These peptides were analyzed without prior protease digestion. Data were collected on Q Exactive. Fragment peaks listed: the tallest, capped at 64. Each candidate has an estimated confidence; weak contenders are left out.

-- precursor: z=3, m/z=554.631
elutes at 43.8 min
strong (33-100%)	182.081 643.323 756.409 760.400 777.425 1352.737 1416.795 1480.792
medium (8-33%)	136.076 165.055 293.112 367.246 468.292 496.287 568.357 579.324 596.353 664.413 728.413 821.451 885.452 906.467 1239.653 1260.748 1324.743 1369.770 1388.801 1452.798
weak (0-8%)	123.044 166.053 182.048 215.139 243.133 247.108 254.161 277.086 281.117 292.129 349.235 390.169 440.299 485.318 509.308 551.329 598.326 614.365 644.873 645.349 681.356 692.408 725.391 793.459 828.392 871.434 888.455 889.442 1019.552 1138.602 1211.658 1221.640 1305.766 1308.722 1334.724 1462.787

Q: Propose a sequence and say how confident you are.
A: RPLEM(ox)IEPRTLQY
P(correct): 99%

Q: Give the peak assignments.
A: y1 at 182.08 | y6 at 777.43 | y7 at 906.47 | y8 at 1019.55 | b2 at 254.16 | b3 at 367.25 | b4 at 496.29 | b5 at 643.32 | b6 at 756.41 | b7 at 885.45 | b9 at 1138.60 | b10 at 1239.65 | b11 at 1352.74 | b12 at 1480.79 | y2-H2O at 292.13 | y2-NH3 at 293.11 | y6-NH3 at 760.40 | y7-H2O at 888.46 | y7-NH3 at 889.44 | b3-H2O at 349.24 | b5-CH4SO at 579.32 | b6-CH4SO at 692.41 | b7-CH4SO at 821.45 | b10-H2O at 1221.64 | b11-H2O at 1334.72 | b12-CH4SO at 1416.80 | b12-H2O at 1462.79 | a4 at 468.29 | a6 at 728.41 | a10 at 1211.66 | a11 at 1324.74 | a12 at 1452.80 | internal-TL at 215.14 | internal-LE at 243.13 | internal-EM(ox) at 277.09 | internal-LEM(ox) at 390.17 | internal-PRTLQ at 596.35 | immonium Y at 136.08

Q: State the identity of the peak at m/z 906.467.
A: Ion y7 is the peak at m/z 906.467: the last 7 residues (EPRTLQY), charge 1+.

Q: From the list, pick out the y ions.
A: y1, y6, y7 and y8.

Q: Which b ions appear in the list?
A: b2, b3, b4, b5, b6, b7, b9, b10, b11 and b12.

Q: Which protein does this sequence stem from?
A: Small ribosomal subunit protein uS9 (RPS16, P62249), residues 37 to 49.